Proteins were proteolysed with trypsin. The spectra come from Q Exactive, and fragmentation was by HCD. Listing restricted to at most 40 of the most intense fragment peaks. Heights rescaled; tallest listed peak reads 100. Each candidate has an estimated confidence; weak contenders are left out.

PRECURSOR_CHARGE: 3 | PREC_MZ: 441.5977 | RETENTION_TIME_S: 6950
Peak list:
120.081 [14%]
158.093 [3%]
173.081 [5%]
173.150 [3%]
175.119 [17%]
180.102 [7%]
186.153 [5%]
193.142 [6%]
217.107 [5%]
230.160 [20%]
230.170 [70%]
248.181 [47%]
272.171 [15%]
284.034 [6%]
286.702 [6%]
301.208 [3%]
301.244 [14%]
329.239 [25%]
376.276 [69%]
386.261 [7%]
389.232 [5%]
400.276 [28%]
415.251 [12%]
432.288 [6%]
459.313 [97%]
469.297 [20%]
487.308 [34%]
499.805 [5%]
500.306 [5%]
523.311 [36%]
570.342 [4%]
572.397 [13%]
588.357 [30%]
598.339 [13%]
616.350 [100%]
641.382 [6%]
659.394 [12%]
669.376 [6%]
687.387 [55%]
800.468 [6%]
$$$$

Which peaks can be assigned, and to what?
230.17 intact tag | 301.24 a1 | 329.24 b1 | 376.28 y1 | 400.28 b2 | 459.31 a3 | 469.30 b3-H2O | 487.31 b3 | 523.31 y2 | 572.40 y3-CH4SO | 588.36 a4 | 598.34 b4-H2O | 616.35 b4 | 659.39 a5 | 669.38 b5-H2O | 687.39 b5 | 800.47 b6

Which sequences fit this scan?
[TMT6plex]-VASEALM[Oxidation]K[TMT6plex], probability 99%